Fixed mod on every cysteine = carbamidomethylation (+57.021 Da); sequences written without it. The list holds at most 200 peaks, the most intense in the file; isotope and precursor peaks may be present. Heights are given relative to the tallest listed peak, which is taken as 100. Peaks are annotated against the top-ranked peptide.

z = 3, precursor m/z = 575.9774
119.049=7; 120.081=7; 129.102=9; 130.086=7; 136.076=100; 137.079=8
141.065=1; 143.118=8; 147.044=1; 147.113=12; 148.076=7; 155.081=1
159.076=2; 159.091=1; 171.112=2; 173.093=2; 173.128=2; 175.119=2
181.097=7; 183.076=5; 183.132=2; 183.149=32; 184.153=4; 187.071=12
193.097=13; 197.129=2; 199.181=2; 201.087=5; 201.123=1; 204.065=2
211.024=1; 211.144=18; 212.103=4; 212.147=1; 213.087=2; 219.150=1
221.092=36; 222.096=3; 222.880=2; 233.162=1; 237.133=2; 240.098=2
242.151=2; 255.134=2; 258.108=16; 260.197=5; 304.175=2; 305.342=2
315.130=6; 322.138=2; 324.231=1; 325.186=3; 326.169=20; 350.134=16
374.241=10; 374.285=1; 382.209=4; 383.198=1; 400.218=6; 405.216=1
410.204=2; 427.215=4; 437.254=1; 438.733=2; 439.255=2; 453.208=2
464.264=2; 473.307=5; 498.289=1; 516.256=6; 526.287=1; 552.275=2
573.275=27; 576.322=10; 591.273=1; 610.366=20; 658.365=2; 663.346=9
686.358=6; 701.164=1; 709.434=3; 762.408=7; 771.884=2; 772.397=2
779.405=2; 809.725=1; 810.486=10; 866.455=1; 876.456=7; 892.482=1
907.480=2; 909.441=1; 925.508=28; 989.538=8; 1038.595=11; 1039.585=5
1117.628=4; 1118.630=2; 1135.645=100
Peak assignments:
m/z 129.102: y1-H2O
m/z 130.086: y1-NH3
m/z 136.076: imm Y
m/z 137.079: imm Y M+1
m/z 143.118: internal GL-CO
m/z 147.113: y1
m/z 159.076: internal GE-CO
m/z 171.112: internal GL
m/z 173.093: internal EA-CO
m/z 173.128: internal TV-CO
m/z 183.076: internal EA-H2O
m/z 183.149: internal LP-CO
m/z 184.153: internal LP-CO M+1
m/z 187.071: internal GE
m/z 193.097: a2
m/z 201.087: internal EA
m/z 201.123: internal TV
m/z 211.144: internal LP
m/z 212.147: internal LP M+1
m/z 221.092: b2
m/z 222.096: b2 M+1
m/z 237.133: internal VH
m/z 240.098: internal GEA-H2O
m/z 242.151: internal AGL
m/z 258.108: internal GEA
m/z 260.197: y2
m/z 315.130: internal GEAG
m/z 322.138: a3
m/z 326.169: internal PLD
m/z 350.134: b3
m/z 374.241: y3
m/z 427.215: internal PLDT
m/z 437.254: internal TVHV
m/z 439.255: internal LPLD
m/z 453.208: internal DTVH
m/z 464.264: internal HVNI
m/z 473.307: y4
m/z 526.287: internal PLDTV
m/z 591.273: b6
m/z 610.366: y5
m/z 663.346: internal PLDTVH
m/z 709.434: y6
m/z 810.486: y7
m/z 925.508: y8
m/z 1038.595: y9
m/z 1117.628: y10-H2O
m/z 1118.630: y10-H2O M+1
m/z 1135.645: y10
Ranking:
1. YGEAGLPLDTVHVNIK | near certain
PTMs: none
Precursor mass error: +0.4 ppm
Share of listed intensity explained: 76%
Backbone bonds with an ion: 12 of 15
Order taken from the database: Y1-G2, A4-L6

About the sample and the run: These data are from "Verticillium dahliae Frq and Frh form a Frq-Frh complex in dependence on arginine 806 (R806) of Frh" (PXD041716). Taxonomy: Verticillium dahliae JR2. Experimental condition: strain: JR2; material: mycelium; medium: simulated xylem medium; time: 2 days; extract: GFP pull-down eluate. Digestion enzyme: trypsin. Instrument of acquisition: Q Exactive HF. Where isotope peaks gave a fragment's charge, it was converted to its singly charged m/z.